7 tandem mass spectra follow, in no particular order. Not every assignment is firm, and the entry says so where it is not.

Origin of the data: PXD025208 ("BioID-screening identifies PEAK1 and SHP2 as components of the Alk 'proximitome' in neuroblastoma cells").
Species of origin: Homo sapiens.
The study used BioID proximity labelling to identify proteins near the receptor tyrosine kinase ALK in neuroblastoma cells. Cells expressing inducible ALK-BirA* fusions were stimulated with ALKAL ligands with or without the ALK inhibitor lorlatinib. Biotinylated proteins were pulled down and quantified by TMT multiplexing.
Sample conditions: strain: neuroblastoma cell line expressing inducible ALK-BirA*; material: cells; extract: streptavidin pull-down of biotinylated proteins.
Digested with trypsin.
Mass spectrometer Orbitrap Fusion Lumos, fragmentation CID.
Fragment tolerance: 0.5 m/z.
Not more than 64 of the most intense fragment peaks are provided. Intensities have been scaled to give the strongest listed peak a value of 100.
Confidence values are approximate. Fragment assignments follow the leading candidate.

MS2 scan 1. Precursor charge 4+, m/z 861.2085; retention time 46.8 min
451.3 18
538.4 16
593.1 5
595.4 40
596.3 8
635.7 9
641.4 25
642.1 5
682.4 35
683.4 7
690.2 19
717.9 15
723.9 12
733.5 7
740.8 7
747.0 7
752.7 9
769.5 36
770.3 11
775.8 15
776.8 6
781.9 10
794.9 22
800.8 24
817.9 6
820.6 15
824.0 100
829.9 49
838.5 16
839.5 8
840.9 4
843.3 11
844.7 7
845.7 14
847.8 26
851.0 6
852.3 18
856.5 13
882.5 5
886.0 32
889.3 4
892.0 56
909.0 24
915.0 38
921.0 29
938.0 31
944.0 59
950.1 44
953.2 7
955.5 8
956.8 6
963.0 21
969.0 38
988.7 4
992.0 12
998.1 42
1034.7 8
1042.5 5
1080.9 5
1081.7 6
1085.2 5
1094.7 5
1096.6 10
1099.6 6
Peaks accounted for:
y_1: 451.3
y_2: 538.4
y_3: 595.4
y_4: 682.4
y_5: 769.5
y_6: 856.5
y_7: 955.5
y_8: 1042.5
y_9: 1099.6
y_19^2: 1080.9
b_7^2: 641.4
b_9^2: 733.5
b_11^2: 845.7
b_13^2: 953.2
b_14^2: 1034.7
b_15^2: 1085.2
b_17^3: 781.9
b_19^3: 829.9
b_21^3: 892.0
b_22^3: 921.0
b_23^3: 950.1
b_24^3: 969.0
b_25^3: 998.1
y_6-18: 838.5
b_8^2 or b_14^3: 690.2
y_3+i: 596.3
y_4+i: 683.4
y_5+i: 770.3
Matches:
  (tmtpro)-GTVMVGK(tmtpro)PSSHSQYTSSGSVSSSGSK(tmtpro)	confident

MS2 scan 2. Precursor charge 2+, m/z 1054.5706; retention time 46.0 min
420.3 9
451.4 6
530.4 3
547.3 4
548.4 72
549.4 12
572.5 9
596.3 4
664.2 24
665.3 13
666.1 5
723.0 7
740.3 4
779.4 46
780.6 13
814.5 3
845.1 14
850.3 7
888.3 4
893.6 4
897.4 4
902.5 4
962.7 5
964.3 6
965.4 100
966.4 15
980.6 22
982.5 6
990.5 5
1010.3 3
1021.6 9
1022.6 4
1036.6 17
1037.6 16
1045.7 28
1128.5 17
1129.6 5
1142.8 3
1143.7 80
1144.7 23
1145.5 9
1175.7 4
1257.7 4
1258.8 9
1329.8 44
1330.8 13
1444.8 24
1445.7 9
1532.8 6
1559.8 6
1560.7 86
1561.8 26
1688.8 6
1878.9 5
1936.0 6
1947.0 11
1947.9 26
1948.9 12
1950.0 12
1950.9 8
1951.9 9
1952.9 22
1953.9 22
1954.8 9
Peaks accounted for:
y_1: 451.4
y_2: 548.4
y_3: 980.6
y_4: 1143.7
y_5: 1258.8
y_6: 1329.8
y_7: 1444.8
y_7^2: 723.0
y_8: 1559.8
y_9: 1688.8
y_9^2: 845.1
b_1: 420.3
b_3: 664.2
b_4: 779.4
b_5: 850.3
b_6: 965.4
b_7: 1128.5
b_8: 1560.7
y_2-18: 530.4
y_3-18: 962.7
a_8: 1532.8
precursor-18^2: 1045.7
b_3+i: 665.3
b_6+i: 966.4
b_7+i: 1129.6
y_4+i: 1144.7
y_6+i: 1330.8
y_7+i: 1445.7
b_8+i: 1561.8
Matches:
  (tmtpro)-DEDDADYK(tmtpro)PK(tmtpro)	confident

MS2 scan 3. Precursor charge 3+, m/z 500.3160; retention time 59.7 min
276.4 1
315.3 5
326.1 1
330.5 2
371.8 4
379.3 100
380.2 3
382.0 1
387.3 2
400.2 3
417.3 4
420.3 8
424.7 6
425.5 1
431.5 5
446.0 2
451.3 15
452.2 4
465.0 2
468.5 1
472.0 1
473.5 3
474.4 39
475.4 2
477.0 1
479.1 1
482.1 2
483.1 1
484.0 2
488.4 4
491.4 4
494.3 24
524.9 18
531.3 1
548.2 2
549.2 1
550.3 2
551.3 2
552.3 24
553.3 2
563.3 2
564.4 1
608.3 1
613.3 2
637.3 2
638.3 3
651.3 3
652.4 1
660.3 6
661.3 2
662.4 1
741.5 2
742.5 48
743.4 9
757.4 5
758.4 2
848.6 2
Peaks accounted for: none made
Matches: no reliable match

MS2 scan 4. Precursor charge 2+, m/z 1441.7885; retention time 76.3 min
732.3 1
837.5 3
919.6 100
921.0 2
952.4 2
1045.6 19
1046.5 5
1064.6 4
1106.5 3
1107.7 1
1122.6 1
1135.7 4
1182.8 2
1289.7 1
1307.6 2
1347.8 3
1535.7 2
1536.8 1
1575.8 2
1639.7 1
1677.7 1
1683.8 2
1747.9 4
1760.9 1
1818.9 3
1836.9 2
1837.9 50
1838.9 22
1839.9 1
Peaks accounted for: none made
Matches: none found

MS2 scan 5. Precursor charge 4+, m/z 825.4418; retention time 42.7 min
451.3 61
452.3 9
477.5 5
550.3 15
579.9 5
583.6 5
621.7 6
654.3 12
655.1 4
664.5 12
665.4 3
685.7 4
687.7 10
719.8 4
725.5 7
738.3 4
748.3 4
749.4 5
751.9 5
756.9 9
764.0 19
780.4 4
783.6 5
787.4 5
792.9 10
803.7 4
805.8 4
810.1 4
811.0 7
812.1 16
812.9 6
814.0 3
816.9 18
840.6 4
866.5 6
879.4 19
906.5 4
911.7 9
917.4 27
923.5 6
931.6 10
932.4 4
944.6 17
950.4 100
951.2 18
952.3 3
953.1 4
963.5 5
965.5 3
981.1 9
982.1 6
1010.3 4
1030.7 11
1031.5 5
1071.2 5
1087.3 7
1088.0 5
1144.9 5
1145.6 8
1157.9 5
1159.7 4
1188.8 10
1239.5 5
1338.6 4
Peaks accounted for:
y_1: 451.3
y_2: 550.3
y_3: 664.5
y_5: 866.5
y_6: 923.5
y_9: 1239.5
y_10: 1338.6
y_13^2: 840.6
b_11^2: 931.6
b_12^2: 981.1
b_13^2: 1030.7
b_13^3: 687.7
b_15^2: 1145.6
b_15^3: 764.0
b_16^2: 1188.8
b_16^3: 792.9
b_17^3: 812.1
b_19^3: 879.4
b_20^3: 917.4
b_21^3: 950.4
y_6-17: 906.5
y_1+i: 452.3
y_3+i: 665.4
Matches:
  (tmtpro)-TK(tmtpro)DEHAQSNEIVVNDSGSDNVK(tmtpro)	probable

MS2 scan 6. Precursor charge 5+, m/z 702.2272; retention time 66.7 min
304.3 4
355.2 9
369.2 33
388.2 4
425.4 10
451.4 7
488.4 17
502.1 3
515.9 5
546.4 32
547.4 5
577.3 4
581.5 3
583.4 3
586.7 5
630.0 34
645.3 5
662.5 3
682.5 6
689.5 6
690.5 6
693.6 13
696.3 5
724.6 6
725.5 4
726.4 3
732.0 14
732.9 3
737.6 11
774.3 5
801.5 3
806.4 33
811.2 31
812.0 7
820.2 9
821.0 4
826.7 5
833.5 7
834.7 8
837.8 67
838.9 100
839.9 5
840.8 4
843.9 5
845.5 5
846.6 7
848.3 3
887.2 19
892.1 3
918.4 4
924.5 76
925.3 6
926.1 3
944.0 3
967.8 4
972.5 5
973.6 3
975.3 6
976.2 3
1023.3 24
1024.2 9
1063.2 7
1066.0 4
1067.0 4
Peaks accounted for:
y_4^2: 425.4
y_6^2: 546.4
y_11^2: 811.2
y_15^2: 1023.3
y_19^3: 924.5
b_1: 737.6
b_2: 834.7
b_5^2: 732.0
b_16^3: 887.2
b_7-18^2: 820.2
b_14^3 or a_2: 806.4
Matches:
  (tmtpro)-K(tmtpro)PPVK(tmtpro)PPTEPIGFDLEIEK(tmtpro)R	likely

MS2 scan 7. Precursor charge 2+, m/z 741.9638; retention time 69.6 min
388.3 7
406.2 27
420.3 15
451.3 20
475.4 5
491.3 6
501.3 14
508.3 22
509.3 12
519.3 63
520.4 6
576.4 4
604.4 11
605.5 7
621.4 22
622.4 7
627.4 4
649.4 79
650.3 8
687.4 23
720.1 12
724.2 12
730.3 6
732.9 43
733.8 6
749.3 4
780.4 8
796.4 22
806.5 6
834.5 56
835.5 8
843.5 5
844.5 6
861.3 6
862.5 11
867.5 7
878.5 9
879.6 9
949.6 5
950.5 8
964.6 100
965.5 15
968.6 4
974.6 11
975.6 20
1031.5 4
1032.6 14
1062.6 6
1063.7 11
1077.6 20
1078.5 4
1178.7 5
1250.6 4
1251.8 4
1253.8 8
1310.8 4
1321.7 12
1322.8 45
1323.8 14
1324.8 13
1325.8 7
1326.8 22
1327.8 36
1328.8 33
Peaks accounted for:
y_1: 451.3
y_3: 649.4
y_4: 796.4
y_5: 867.5
y_6: 964.6
y_7: 1077.6
b_1: 406.2
b_2: 519.3
b_4: 687.4
b_5: 834.5
b_7: 1032.6
b_2-18: 501.3
a_2: 491.3
a_5: 806.5
precursor-18^2: 732.9
b_2+i: 520.4
y_3+i: 650.3
b_5+i: 835.5
y_6+i: 965.5
y_7+i: 1078.5
Matches:
  (tmtpro)-TLPAFPTK(tmtpro)	probable